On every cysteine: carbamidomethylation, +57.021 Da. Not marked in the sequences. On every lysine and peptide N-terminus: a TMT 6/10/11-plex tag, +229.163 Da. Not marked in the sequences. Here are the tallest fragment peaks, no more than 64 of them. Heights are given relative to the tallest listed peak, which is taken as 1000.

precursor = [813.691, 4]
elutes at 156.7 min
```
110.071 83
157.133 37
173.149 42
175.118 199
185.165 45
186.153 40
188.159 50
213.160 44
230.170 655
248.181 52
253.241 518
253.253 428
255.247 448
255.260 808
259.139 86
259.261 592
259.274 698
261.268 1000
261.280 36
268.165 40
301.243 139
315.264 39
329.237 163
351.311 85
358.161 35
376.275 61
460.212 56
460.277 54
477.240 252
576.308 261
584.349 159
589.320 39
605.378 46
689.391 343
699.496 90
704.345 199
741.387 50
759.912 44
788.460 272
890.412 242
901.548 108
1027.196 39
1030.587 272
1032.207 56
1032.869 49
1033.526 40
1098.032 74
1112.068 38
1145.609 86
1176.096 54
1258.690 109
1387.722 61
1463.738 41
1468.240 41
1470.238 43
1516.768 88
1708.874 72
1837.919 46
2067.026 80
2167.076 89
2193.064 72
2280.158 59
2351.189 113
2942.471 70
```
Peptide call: VMEDADMKKEEIDEIVLVGGSTR, probability 99%
Modified residues: only the fixed ones; Cleavages seen: 16 of 22; Neutral mass: 3250.735 Da
Peaks accounted for: y1 175.118 | whole tag 230.170 | y2-NH3 259.139 | a1 301.243 | b1 329.237 | int. EID 358.161 | y5-NH3 460.212 | b2 460.277 | y5 477.240 | y6 576.308 | b3 589.320 | y7 689.391 | b4 704.345 | b13+++ 741.387 | y8 788.460 | b6 890.412 | y9 901.548 | y10 1030.587 | y11 1145.609 | b14++ 1176.096 | y12 1258.690 | y13 1387.722 | y14 1516.768 | b14 2351.189

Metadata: Source organism: Mytilus galloprovincialis. The sample: material: oocytes; multiplexed conditions: seawater control, DMSO 1.5 M, ethylene glycol 1.5 M, each cryoprotectant with flash freezing or monitored slow freezing; fraction: 5. Digestion: trypsin. For these measurements the instrument was LTQ Orbitrap Elite.